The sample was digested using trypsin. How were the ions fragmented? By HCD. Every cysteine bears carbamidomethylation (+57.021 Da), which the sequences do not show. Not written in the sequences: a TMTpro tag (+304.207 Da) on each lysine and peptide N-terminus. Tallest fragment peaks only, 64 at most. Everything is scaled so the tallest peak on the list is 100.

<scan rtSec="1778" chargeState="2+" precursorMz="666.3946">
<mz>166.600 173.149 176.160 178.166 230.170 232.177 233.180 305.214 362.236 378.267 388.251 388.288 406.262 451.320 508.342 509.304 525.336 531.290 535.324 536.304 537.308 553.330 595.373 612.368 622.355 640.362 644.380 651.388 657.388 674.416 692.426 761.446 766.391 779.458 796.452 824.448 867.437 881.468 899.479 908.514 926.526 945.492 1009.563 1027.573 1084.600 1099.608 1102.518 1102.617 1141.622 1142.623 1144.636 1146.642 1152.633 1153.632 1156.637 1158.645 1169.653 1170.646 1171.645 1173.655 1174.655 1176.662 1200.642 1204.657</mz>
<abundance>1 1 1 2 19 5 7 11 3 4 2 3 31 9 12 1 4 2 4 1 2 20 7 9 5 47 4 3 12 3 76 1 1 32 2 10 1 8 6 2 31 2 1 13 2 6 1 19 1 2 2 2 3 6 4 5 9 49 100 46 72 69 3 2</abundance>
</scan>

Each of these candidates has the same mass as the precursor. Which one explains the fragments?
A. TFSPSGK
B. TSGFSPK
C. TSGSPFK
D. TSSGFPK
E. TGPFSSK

A. b and y ions that find a matching peak: 11 for A, 4 for B, 4 for C, 4 for D and 4 for E.

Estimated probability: 99%
Fragment ions: 305.21 = cleaved tag | 378.27 = a1 | 406.26 = b1 | 451.32 = y1 | 508.34 = y2 | 525.34 = a2 | 535.32 = b2-H2O | 553.33 = b2 | 595.37 = y3 | 612.37 = a3 | 622.36 = b3-H2O | 640.36 = b3 | 657.39 = parent-H2O^2 | 674.42 = y4-H2O | 692.43 = y4 | 761.45 = y5-H2O | 779.46 = y5 | 796.45 = a5 | 824.45 = b5 | 881.47 = b6 | 908.51 = y6-H2O | 926.53 = y6